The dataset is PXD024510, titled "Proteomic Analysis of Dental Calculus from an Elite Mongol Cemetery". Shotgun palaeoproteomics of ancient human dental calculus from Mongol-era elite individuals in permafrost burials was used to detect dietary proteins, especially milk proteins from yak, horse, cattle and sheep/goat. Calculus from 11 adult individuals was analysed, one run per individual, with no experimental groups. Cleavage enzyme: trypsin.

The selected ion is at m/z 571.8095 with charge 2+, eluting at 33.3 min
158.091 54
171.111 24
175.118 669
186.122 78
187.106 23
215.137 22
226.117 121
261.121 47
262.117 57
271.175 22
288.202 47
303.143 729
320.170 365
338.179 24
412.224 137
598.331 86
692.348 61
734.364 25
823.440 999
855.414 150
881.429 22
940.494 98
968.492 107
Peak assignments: y6 at 823.440, b2-NH3 at 303.143, y1 at 175.118, b2 at 320.170, b6 at 855.414, y6++ at 412.224, int. PQ at 226.117, b7 at 968.492, a7 at 940.494, y4 at 598.331, b5 at 692.348, y1-NH3 at 158.091, y2 at 288.202, y2-NH3 at 271.175
Suggested sequence: YRPQFYIR (very likely)
Molecular formula: C55H79N15O12; Precursor error: +1.0 ppm; Explained intensity: 92%; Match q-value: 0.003; Order not shown by the fragments: Y1-R2, P3-Q4